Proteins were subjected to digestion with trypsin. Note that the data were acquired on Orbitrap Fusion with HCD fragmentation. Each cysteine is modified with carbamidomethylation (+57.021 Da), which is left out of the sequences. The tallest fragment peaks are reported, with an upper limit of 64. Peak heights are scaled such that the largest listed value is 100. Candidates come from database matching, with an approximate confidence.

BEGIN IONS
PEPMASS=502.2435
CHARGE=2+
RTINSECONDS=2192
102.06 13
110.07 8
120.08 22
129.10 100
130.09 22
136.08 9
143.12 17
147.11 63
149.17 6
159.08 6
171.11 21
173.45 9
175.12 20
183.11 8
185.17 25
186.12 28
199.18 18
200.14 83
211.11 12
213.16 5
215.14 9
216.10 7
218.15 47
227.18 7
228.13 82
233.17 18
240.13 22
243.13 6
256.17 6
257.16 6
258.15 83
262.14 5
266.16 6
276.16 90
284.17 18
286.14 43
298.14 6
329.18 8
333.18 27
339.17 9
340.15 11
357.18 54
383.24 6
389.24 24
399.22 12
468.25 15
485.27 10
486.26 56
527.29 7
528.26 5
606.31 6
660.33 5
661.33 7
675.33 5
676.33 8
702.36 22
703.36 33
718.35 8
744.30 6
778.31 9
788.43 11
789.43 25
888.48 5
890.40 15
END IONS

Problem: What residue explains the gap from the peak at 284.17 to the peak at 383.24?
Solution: The spacing comes out at 99.07. That corresponds to valine (V), residue mass 99.07.

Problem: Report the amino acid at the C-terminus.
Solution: K = lysine.

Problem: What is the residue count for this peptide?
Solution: Its length is 9 residues.

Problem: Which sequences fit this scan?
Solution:
#1 IGN[+0.9840]GYDVHK	0.99

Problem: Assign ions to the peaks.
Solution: y1 (147.11), y2 (284.17), y3 (383.24), y5 (661.33), y6 (718.35), y8 (890.40), b2 (171.11), b3 (286.14), y1-18 (129.10), y1-17 (130.09), y2-18 (266.16), a2 (143.12), a3 (258.15), H immonium (110.07), Y immonium (136.08)

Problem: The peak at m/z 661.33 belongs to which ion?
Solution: The ion y5 gives the peak at m/z 661.33; it corresponds to the last 5 residues (YDVHK), charge 1+.

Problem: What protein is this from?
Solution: 2-C-methyl-D-erythritol 2,4-cyclodiphosphate synthase (ispF, Q8R6E7), residues 4 to 12.

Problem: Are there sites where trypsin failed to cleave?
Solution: There are none.

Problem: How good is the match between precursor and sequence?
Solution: Error -4.6 ppm vs. calculated m/z 502.2458.